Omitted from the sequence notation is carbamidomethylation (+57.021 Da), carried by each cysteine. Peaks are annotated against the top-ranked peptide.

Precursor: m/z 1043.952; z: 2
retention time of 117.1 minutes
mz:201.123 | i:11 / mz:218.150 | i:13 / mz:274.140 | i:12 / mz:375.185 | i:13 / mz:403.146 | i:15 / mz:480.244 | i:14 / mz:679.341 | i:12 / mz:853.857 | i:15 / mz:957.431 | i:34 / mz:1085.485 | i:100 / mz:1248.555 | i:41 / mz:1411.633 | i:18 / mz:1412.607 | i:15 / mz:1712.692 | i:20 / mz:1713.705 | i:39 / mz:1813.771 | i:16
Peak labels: y2 +AK = 218.15 | y4 +DF = 480.24 | y6 +AQ = 679.34 | y8 +YD = 957.43 | y10 +GA = 1085.49 | y11 +Y = 1248.56 | y12 +Y = 1411.63 | y15 +GED = 1712.69 | y16 +T = 1813.77 | b3 +SSV = 274.14 | b4 +T = 375.19 | y2-NH3 = 201.12 | int TGED = 403.15 | y15 iso1 = 1713.71
Shortlist:
- SSVTGEDYYGAYDAQDFAK (firm)
Elemental formula: C92H127N21O35
Monoisotopic mass: 2085.8803 Da
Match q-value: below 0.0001
Protein: sulfate adenylyltransferase (THAPSDRAFT_1326, B8BQL7)
Protein positions: 319-337
Order not shown by the fragments: S1-V3, G5-D7, G10-A11, Y12-D13, A14-Q15, D16-F17, A18-K19

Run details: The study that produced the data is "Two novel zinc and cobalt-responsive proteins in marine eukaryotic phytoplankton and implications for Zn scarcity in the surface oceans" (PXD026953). Conditions of this sample: organism: Thalassiosira pseudonana; strain: CCMP1335; material: whole cells; treatment: zinc added (no cobalt); time: log phase; medium: EDTA-buffered trace metal seawater medium. The peptides result from digestion with trypsin. Source instrument: Q Exactive.